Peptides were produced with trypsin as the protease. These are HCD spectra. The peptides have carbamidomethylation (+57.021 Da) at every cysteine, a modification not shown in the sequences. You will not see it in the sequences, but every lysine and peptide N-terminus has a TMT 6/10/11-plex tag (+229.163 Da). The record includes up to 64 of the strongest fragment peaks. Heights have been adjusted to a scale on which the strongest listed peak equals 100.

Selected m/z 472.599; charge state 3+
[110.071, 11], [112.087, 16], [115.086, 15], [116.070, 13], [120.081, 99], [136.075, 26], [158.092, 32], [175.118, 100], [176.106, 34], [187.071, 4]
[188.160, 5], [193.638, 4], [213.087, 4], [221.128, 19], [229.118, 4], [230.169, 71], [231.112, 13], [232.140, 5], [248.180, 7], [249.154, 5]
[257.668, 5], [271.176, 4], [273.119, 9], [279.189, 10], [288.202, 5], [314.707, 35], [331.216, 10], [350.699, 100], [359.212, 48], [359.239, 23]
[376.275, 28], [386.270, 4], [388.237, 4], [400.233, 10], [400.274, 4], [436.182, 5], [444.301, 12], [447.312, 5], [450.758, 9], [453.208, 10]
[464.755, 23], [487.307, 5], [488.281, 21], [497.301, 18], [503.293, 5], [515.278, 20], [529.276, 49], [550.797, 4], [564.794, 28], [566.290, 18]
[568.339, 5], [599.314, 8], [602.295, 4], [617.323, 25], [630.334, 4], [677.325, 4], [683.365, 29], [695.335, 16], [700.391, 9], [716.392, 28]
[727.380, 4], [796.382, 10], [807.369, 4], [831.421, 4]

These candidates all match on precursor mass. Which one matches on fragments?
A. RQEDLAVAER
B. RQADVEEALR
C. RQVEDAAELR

Choose B, RQADVEEALR. b and y ions matched: 4 for A, 16 for B and 8 for C.

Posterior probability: 99%
Matched peaks: 112.087 is immonium R-NH3; 158.092 is y1-NH3+; 175.118 is y1+; 187.071 is internal-AD; 193.638 is b1++; 229.118 is internal-VE; 230.169 is tag ion; 249.154 is b2-NH3++; 257.668 is b2++; 271.176 is y2-NH3+; 288.202 is y2+; 350.699 is b4++; 359.239 is y3+; 386.270 is b1+; 400.233 is b5++; 464.755 is b6++; 488.281 is y4+; 497.301 is b2-NH3+; 529.276 is b7++; 564.794 is b8++; 568.339 is b3-NH3+; 599.314 is y5-H2O+; 617.323 is y5+; 683.365 is b4-NH3+; 700.391 is b4+; 716.392 is y6+; 831.421 is y7+